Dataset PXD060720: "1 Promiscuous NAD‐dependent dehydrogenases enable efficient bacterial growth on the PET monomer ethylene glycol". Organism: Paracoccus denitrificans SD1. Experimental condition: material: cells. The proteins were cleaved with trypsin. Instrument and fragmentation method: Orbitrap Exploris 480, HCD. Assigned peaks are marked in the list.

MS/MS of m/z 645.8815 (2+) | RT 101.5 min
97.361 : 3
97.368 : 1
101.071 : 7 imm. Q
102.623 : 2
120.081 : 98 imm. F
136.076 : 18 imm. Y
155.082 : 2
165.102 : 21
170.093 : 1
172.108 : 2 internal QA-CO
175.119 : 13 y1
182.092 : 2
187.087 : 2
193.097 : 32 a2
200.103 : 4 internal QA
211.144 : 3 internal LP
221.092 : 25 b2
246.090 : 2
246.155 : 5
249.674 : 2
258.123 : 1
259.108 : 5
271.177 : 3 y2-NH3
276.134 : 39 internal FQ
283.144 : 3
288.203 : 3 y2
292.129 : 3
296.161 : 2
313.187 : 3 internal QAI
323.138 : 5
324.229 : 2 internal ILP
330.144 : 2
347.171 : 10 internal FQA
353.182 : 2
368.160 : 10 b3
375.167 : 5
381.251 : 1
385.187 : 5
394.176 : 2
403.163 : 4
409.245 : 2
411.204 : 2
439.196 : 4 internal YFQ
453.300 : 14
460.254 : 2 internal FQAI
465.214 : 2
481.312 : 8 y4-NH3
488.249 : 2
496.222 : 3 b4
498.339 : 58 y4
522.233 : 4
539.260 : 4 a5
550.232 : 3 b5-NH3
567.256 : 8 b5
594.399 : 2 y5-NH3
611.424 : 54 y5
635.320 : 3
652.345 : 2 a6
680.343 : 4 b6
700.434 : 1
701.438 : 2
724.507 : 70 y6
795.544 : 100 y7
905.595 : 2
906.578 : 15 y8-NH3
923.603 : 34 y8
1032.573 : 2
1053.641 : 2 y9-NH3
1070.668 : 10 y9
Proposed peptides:
  GYFQAILPILR 99%
PTMs: none
Calculated mass: 1289.7496 Da
Precursor error: -0.9 ppm
Explained intensity: 85%
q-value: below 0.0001
Protein's organism: Paracoccus denitrificans
Order not fixed by the main ion series: G1-Y2, P8-I9